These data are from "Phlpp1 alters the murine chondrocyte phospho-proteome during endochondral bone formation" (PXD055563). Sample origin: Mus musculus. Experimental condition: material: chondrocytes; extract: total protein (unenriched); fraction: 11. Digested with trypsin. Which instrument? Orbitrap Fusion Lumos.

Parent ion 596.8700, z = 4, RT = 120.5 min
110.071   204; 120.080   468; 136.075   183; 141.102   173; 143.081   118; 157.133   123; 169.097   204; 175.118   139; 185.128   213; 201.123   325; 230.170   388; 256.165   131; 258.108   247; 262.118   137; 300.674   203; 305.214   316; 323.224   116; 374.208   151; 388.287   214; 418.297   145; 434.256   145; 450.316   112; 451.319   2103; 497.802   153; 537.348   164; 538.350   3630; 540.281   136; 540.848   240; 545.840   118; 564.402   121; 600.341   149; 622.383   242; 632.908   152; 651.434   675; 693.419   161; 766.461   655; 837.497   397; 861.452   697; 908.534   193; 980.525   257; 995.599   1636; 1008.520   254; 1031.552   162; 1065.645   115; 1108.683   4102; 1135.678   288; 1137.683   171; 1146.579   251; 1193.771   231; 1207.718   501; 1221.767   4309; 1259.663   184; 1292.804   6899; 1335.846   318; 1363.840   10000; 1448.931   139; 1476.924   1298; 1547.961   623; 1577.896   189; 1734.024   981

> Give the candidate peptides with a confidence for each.
  [+304.2071]-EK[+304.2071]EILAAIAADLSK[+304.2071] [confident, 99%]

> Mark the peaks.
[(451.319, "y1"), (538.350, "y2"), (651.434, "y3"), (766.461, "y4"), (837.497, "y5"), (908.534, "y6"), (434.256, "b1"), (995.599, "b3"), (1108.683, "b4"), (1221.767, "b5"), (1292.804, "b6"), (1363.840, "b7"), (1476.924, "b8"), (1547.961, "b9"), (1734.024, "b11"), (545.840, "b4-18^2"), (1193.771, "a5"), (1335.846, "a7"), (1448.931, "a8"), (143.081, "int AA"), (157.133, "int LA-28"), (185.128, "int LA"), (201.123, "int LS"), (256.165, "int LAA"), (258.108, "int AAD"), (305.214, "cleaved tag")]

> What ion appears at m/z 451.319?
The ion y1 accounts for m/z 451.319: the last residue (K), charge 1+.

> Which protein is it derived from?
Aldehyde dehydrogenase family 3 member A2 (Aldh3a2, P47740), residues 38 to 51 (other genes whose proteins hold it: 2).